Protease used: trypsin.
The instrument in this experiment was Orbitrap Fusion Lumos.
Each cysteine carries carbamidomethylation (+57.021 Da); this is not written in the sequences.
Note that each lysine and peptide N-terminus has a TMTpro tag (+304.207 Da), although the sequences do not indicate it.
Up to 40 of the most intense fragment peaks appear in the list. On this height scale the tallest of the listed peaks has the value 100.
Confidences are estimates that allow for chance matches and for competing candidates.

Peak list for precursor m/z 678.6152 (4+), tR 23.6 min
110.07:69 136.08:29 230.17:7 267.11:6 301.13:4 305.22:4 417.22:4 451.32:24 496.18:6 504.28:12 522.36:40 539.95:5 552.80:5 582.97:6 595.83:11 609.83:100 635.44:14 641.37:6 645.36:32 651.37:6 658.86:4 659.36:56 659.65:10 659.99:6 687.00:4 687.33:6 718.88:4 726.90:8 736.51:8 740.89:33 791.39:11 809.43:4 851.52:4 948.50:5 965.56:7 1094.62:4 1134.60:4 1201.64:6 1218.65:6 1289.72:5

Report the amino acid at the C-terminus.
Residue: lysine (K).

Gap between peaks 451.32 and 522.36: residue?
That is a gap of 71.04, so it matches alanine (A) (residue mass 71.04).

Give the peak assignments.
ion	m/z
y1	451.32
y2	522.36
y3	635.44
y5	851.52
y6	965.56
b7 2+	504.28
b8 2+	552.80
b9	1218.65
b9 2+	609.83
b10 2+	659.36
b11 2+	740.89
b12 2+	809.43
b12 3+	539.95
b13 3+	582.97
internal-HE	267.11
internal-YH	301.13
internal-HEND	496.18
imm(H)	110.07
imm(Y)	136.08
tag ion	305.22

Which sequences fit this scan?
RETTGTGPNVYHENDTIAK
Est. probability: 99%

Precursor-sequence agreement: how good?
Theoretical m/z 678.6116; mass error +5.4 ppm.

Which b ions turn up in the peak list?
b7, b8, b9, b10, b11, b12 and b13.

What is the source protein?
Vacuolar protein sorting-associated protein 26B (Vps26b, Q8C0E2), residues 212 to 230.